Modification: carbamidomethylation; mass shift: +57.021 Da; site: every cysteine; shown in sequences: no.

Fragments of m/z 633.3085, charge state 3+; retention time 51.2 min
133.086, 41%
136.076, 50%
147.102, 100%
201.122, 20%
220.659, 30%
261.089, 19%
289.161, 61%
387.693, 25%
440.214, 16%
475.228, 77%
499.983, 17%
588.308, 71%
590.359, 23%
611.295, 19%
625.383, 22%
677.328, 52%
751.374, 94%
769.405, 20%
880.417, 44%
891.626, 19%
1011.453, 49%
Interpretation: QQTVYGPLMEYIADNR
How sure: 90%
Modifications: none
Elemental formula: C83H128N22O27S
Monoisotopic mass: 1896.9040 Da
Share of listed intensity explained: 66%
Bond coverage: 7 of 15
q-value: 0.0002
Precursor neutral mass: 1896.904 Da
Stretches of unproven order: Q1-G6, P7-L8, A13-D14, N15-R16
Peak labels: Y immonium (136.076); TV internal (201.122); ME internal (261.089); y2 (289.161); b4-NH3 (440.214); y4 (475.228); y5 (588.308); y10²⁺ (611.295); b6 (677.328); y6 (751.374); y7 (880.417); y8 (1011.453)

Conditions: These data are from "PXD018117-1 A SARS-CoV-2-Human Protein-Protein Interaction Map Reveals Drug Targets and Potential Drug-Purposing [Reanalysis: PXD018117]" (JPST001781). Digested with trypsin. Instrument of acquisition: Q Exactive Plus.